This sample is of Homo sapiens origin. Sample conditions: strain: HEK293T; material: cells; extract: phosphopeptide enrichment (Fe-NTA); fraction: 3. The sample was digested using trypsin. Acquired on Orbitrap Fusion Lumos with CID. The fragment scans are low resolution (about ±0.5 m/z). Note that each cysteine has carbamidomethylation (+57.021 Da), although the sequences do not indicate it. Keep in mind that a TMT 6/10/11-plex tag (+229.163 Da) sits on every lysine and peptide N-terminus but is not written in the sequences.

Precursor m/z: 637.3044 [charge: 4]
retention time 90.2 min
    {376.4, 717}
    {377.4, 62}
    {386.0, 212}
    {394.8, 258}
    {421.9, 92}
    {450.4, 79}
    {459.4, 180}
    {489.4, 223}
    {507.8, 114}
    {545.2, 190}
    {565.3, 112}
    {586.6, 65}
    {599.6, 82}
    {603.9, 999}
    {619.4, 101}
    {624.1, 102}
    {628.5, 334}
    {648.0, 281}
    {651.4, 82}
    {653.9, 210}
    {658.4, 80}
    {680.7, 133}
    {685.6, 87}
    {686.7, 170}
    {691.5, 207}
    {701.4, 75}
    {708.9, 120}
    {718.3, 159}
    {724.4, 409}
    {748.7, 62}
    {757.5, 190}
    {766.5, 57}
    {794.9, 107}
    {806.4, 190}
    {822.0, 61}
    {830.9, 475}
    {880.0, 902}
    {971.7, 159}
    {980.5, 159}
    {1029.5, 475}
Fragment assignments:
  603.9 y8(2+)
  880.0 b13(2+)
  376.4 y1
  1029.5 b16(2+)
  830.9 b13-H3PO4(2+)
  394.8 y5(2+)
  489.4 y2
  691.5 y4
  757.5 b12-H3PO4(2+)
  806.4 b12(2+)
  545.2 b3
  980.5 b16-H3PO4(2+)
  718.3 y10(2+)
  708.9 y10-H2O(2+)
  565.3 b9-H3PO4(2+)
  794.9 y12-H2O(2+)
  651.4 y9-H2O(2+)
  658.4 b4
  450.4 b7-H3PO4(2+)
  586.6 y3-H2O
  377.4 y1 13C
  748.7 b11(2+)
  766.5 y11-H2O(2+)
ID: DEALS[Phospho]DGDDLRDFPSDLK
P(correct): 99%
Modified residues: phosphorylation on S5; Elemental formula: C100[13C]8H171N24[15N]2O42P; Theoretical neutral mass: 2545.1991 Da; Error: -4.2 ppm; Matched intensity: 68%; Bond coverage: 10 of 17